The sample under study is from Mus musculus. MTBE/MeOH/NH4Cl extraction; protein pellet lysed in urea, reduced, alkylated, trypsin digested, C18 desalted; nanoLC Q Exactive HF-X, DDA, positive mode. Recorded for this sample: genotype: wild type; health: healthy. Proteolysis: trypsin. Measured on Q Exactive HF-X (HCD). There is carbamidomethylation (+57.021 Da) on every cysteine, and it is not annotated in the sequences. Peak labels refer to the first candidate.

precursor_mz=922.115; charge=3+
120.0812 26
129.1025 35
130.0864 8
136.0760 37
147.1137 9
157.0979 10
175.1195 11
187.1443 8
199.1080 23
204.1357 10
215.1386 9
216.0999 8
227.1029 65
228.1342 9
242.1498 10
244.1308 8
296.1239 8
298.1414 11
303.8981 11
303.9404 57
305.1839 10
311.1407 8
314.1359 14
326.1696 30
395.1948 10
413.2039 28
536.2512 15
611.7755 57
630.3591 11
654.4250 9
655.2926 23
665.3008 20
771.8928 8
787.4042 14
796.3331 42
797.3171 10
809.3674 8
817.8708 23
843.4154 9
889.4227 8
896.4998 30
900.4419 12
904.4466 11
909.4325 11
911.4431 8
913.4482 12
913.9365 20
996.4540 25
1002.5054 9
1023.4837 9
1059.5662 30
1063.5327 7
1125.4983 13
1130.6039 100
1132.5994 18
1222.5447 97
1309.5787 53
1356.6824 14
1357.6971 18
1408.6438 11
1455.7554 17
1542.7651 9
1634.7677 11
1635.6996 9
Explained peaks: 147.1137 = y1, 204.1357 = y2, 305.1839 = y3, 536.2512 = y5, 665.3008 = y6, 796.3331 = y7, 909.4325 = y8, 996.4540 = y9, 1125.4983 = y10, 1222.5447 = y11, 611.7755 = y11 2+, 1309.5787 = y12, 655.2926 = y12 2+, 1408.6438 = y13, 1634.7677 = y15, 817.8708 = y15 2+, 896.4998 = b8, 1059.5662 = b9, 1130.6039 = b10, 1356.6824 = b12, 1455.7554 = b13, 771.8928 = b14 2+, 129.1025 = y1-H2O, 130.0864 = y1-NH3, 809.3674 = y15-NH3 2+, 199.1080 = internal PE-CO, 227.1029 = internal PE, 228.1342 = internal QV, 242.1498 = internal LQ, 296.1239 = internal SPE-H2O, 298.1414 = internal APE, 314.1359 = internal SPE, 326.1696 = internal PEV, 413.2039 = internal PEVS, 136.0760 = immonium Y, 1357.6971 = b12 iso1
What it could be: {"KLGPCLQVYAPEVSPESIMECATGK": "very strong"}
Molecular formula: C119H194N30O39S3
Monoisotopic mass: 2763.3282 Da
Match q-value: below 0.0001
Protein match: Gamma-interferon-inducible lysosomal thiol reductase (Ifi30, Q9ESY9)
Position in protein: 155-179
Protein's organism: Mus musculus
Measured neutral mass: 2763.323 Da